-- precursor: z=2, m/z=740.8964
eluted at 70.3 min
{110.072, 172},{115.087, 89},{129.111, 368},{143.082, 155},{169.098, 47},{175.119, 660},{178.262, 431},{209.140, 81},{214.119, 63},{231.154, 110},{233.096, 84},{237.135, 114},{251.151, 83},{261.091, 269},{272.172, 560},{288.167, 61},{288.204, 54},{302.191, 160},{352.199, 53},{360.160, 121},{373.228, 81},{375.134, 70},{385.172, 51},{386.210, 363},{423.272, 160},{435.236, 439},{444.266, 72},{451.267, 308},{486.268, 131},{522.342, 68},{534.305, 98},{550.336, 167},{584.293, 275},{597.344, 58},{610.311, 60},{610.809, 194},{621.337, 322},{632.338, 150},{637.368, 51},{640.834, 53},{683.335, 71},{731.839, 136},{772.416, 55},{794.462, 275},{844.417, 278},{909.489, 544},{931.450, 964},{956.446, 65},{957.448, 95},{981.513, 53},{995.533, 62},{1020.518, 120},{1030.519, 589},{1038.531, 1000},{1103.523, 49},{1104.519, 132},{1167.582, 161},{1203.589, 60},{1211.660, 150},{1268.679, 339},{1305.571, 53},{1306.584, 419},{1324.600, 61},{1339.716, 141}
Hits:
#1 VTLHVSPDNETIR: highly likely, 90%
Modifications: none
Mass error: +6.8 ppm
Matched intensity: 33%
From protein: Cellobiosyl-diphosphoprenyl alpha-mannosyltransferase protein (aceC, Q2K2Z2)
Taxon: Rhizobium etli
Observed mass: 1479.778 Da
Fragment matches: 931.450 y8, 175.119 y1, 1030.519 y9, 451.267 b4, 844.417 y7, 584.293 y10++, 110.072 immonium H, 550.336 b5, 1167.582 y10, 423.272 a4, 632.338 y5, 522.342 a5, 288.204 y2, 352.199 internal-TLH, 640.834 y11++, 637.368 b6

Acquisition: Sample from Rhizobium etli CFN 42. Recorded for this sample: strain: CFN42; material: free-living cells; setting: free-living culture; time: 6 h growth; medium: minimal medium with ammonium chloride and succinate. The peptides come from proteins digested with trypsin. Fragment spectra were generated by HCD and measured on LTQ.